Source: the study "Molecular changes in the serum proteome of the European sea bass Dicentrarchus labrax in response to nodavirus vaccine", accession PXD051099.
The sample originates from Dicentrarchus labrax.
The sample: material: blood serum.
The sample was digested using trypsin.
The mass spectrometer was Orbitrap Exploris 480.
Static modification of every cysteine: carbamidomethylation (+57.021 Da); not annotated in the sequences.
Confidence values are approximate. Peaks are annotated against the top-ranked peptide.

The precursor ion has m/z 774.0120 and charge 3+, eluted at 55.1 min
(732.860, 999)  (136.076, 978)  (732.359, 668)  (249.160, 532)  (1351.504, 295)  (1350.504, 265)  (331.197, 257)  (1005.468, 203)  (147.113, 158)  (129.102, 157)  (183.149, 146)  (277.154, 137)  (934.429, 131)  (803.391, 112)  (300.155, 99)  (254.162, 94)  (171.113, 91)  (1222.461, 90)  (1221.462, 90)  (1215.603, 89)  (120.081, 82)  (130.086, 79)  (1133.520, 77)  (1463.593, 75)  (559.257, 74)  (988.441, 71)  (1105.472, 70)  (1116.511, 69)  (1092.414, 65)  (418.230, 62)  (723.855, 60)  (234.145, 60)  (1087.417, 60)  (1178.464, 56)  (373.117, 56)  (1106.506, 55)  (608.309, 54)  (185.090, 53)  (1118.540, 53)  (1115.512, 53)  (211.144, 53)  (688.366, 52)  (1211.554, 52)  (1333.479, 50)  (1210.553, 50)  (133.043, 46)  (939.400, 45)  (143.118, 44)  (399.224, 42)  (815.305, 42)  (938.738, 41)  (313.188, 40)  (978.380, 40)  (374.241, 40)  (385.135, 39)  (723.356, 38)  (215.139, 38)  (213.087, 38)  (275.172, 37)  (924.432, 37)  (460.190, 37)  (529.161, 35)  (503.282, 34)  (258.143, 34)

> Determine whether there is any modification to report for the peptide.
No.

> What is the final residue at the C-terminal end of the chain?
Lysine (K).

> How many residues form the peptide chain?
Its length is 21 residues.

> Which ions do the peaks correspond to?
147.113: y(1) +K
275.172: y(2) +Q
374.241: y(3) +V
503.282: y(4) +E
688.366: y(6) +NA
803.391: y(7) +D
934.429: y(8) +M
1005.468: y(9) +A
1118.540: y(10) +I
1215.603: y(11) +P
608.309: y(11)++
171.113: b(2) +VA
300.155: b(3) +E
399.224: b(4) +V
559.257: b(5) +C
129.102: y(1)-H2O
130.086: y(1)-NH3
258.143: y(2)-NH3
988.441: y(9)-NH3
1087.417: b(10)-H2O
143.118: a(2)
133.043: imm. C(cam)

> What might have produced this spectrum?
VAEVCPDCSSPIAMDNAEVQK
Certainty: 0.99

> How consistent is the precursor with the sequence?
Calculated m/z: 774.0133; error: -1.7 ppm.

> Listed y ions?
y1, y2, y3, y4, y6, y7, y8, y9, y10 and y11.

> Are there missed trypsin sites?
Zero missed sites.

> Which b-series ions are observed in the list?
b2, b3, b4 and b5.